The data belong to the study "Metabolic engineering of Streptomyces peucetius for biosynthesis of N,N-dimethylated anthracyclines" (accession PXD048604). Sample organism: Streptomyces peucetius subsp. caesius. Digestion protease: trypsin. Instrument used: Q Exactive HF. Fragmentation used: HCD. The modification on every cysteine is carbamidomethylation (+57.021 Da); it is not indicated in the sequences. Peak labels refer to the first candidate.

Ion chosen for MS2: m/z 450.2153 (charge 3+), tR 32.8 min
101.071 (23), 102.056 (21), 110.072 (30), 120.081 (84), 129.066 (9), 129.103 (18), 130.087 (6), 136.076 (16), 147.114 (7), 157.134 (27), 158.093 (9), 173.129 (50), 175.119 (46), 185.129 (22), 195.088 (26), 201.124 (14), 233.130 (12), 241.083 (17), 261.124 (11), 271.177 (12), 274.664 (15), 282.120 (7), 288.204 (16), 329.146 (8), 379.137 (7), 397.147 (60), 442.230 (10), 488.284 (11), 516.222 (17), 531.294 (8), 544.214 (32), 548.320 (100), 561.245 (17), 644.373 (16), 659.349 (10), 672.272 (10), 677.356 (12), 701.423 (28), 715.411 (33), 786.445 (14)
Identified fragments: y1 at 175.119, y2 at 288.204, y4 at 548.320, y4++ at 274.664, y5 at 677.356, b2 at 195.088, b3 at 282.120, b4 at 397.147, b5 at 544.214, b6 at 672.272, y1-NH3 at 158.093, y2-NH3 at 271.177, y4-NH3 at 531.294, y5-H2O at 659.349, b4-H2O at 379.137, a5 at 516.222, int PY-CO at 233.130, int PY at 261.124, immonium Q at 101.071, immonium E at 102.056, immonium H at 110.072, immonium F at 120.081, immonium Y at 136.076
Candidate sequences:
1. HGSDFQEPYLR - 99%
Modifications: none; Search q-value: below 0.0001